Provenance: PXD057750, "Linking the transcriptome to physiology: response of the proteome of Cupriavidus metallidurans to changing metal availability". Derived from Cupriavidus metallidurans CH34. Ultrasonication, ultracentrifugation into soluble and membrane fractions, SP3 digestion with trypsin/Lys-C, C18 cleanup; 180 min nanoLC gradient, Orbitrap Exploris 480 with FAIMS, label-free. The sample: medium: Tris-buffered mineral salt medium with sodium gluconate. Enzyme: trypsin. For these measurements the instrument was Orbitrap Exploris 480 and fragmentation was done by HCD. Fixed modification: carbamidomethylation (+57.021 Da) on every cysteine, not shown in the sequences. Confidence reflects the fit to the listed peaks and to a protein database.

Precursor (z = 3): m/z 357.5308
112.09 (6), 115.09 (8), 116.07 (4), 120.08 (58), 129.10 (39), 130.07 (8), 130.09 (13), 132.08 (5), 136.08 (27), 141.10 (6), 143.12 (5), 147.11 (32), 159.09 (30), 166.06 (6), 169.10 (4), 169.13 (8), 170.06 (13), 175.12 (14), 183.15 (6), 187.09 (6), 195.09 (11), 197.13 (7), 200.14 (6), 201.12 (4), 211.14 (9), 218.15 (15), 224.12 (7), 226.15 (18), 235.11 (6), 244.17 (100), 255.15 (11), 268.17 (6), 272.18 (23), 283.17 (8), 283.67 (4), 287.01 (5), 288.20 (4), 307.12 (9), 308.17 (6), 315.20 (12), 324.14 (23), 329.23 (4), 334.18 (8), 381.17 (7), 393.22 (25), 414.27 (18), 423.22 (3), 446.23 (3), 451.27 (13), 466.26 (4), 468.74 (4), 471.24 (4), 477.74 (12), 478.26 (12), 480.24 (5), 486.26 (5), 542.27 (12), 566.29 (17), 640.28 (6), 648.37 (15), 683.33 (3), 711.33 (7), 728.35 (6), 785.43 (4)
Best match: VWHGIYAPK [0.99]
Chemical formula: C53H75N13O11
Theoretical neutral mass: 1069.5709 Da
Backbone bonds with an ion: 7 of 8
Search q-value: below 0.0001
Matched peaks: y(1)-H2O at 129.10; y(1)-NH3 at 130.09; imm. Y at 136.08; y(1) at 147.11; imm. W at 159.09; y(2)-H2O at 226.15; y(2) at 244.17; internal HGI at 308.17; y(3) at 315.20; internal GIY at 334.18; internal WHG at 381.17; y(7) 2+ at 393.22; b(3) at 423.22; internal HGIY at 471.24; y(8)-NH3 2+ at 477.74; b(4) at 480.24; y(8) 2+ at 486.26; y(6) at 648.37; y(7) at 785.43